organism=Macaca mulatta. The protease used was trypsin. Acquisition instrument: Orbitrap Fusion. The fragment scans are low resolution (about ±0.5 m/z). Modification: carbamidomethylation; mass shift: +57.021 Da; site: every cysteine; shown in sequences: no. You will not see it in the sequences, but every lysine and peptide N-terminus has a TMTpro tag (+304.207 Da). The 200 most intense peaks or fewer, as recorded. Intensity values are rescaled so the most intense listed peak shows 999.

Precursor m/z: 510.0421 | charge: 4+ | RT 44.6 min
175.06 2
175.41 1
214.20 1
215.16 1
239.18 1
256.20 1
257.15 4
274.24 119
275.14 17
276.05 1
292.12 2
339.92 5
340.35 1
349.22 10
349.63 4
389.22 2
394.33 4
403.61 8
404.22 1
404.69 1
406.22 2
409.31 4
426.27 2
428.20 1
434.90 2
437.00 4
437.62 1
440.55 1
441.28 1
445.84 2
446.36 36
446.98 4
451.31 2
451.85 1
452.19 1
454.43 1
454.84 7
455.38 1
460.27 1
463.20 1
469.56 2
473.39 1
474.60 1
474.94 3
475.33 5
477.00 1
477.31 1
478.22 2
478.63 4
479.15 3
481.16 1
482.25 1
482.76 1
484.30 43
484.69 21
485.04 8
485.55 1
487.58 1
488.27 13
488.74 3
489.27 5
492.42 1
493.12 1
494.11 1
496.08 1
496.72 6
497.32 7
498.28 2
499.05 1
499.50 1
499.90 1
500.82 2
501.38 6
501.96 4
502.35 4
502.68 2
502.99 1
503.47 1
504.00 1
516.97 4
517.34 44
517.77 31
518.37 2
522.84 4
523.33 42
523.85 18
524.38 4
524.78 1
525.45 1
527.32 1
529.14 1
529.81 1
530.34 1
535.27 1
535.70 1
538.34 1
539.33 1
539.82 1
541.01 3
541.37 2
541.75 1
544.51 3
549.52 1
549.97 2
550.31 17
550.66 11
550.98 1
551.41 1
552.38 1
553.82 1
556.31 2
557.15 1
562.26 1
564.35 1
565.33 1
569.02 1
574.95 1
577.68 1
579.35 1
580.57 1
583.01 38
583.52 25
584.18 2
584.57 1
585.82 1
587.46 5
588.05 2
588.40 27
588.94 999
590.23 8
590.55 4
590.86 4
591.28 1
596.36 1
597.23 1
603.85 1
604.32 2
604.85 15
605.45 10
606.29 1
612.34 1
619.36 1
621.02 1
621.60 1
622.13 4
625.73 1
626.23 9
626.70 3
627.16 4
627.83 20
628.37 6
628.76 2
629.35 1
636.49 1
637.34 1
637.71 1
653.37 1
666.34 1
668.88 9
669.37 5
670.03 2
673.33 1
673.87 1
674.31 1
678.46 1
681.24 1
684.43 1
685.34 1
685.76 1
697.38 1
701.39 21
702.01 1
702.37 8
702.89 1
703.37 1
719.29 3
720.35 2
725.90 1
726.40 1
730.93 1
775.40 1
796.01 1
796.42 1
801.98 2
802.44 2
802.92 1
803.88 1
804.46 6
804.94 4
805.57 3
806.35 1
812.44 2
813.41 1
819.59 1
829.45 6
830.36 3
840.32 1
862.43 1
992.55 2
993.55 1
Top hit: NKGHYQNVVDVR (confident, 99%)
Modified residues: only the fixed ones; Formula: C77[13C]14H147N23[15N]4O25; Calculated monoisotopic mass: 2036.1413 Da; Bond coverage: 5 of 11; Precursor neutral mass: 2036.139 Da
Peak assignments: [(274.24, "y2"), (701.39, "y6"), (523.33, "b4^2+"), (484.30, "b7^3+"), (517.34, "b8^3+"), (588.94, "b10^3+")]